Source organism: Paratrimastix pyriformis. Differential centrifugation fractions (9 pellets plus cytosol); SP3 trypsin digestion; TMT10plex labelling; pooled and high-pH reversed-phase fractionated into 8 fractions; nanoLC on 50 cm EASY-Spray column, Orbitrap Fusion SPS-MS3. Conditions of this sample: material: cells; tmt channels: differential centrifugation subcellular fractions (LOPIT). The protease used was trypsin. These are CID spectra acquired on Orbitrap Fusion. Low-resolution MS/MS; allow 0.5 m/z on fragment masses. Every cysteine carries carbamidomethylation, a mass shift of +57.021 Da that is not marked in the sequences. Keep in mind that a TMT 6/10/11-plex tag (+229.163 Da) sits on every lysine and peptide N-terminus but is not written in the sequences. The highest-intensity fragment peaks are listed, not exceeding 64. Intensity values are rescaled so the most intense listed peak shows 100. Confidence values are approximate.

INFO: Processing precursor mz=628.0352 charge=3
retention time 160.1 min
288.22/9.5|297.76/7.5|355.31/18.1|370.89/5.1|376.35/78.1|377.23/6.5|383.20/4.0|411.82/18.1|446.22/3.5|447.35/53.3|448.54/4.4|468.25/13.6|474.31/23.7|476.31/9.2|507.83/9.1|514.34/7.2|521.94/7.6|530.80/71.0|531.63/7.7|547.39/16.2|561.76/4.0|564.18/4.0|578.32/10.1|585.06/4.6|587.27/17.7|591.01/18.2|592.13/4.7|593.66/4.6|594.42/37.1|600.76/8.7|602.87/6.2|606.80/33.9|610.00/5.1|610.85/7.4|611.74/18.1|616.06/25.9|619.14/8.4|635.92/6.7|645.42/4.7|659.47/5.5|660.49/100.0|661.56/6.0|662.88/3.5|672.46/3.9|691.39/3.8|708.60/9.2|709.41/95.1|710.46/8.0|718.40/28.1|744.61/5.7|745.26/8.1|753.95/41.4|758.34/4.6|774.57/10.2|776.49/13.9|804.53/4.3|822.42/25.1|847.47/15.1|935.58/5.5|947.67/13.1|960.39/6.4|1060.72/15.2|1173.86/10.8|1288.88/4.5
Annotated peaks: 660.49 -> b4, 709.41 -> y4, 376.35 -> y1, 530.80 -> b7++, 447.35 -> y2, 594.42 -> y3, 718.40 -> b10++, 822.42 -> y5, 474.31 -> b6++, 411.82 -> y5++, 355.31 -> y4++, 611.74 -> y8++, 587.27 -> b8++, 547.39 -> b3, 1060.72 -> b7, 468.25 -> y6++, 947.67 -> b6, 1173.86 -> b8, 578.32 -> b8-H2O++, 476.31 -> b2, 745.26 -> b11-H2O++ or y11-NH3++, 710.46 -> y4 M+1, 521.94 -> b7-H2O++, 297.76 -> y3++, 635.92 -> b9-H2O++, 602.87 -> y8-H2O++, 661.56 -> b4 M+1, 744.61 -> y11-H2O++, 935.58 -> y6, 659.47 -> y9-H2O++, 1288.88 -> b9, 448.54 -> y2 M+1, 804.53 -> y5-H2O, 691.39 -> y4-H2O
Best hit: FVALPW[Trp->Kynurenin]LLDM[Oxidation]AK 85%
Chemical formula: C84[13C]8H146N16[15N]2O21S | Precursor mass error: -0.1 ppm | Explained intensity: 72% | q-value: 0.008 | Protein match: E3 ubiquitin-protein ligase HERC2 (PAPYR_6903, A0ABQ8UH86) | Residues: 742-753 | Organism: Paratrimastix pyriformis | Measured neutral mass: 1881.084 Da